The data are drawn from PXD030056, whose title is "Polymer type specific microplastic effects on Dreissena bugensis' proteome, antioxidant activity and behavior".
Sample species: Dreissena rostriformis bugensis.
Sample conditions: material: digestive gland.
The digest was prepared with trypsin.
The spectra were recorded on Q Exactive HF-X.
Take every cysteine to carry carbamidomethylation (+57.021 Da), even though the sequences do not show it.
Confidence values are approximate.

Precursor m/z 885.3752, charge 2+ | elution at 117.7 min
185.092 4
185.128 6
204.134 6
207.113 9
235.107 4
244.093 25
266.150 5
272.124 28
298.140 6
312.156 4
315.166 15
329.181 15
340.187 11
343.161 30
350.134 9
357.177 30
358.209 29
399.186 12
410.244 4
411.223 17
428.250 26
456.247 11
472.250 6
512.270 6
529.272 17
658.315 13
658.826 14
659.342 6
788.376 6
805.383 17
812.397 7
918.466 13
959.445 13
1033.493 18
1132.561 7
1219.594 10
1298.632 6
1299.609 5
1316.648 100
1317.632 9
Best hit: SFDYCDGISTCFLGK (confidence 90%)
PTMs: only the fixed ones; Chemical formula: C77H112N18O26S2; Matched intensity: 6%; Cleavages seen: 4 of 14; Measured neutral mass: 1768.736 Da
Identified fragments: 204.13: y2, 812.40: y7, 235.11: b2, 350.13: b3, 207.11: a2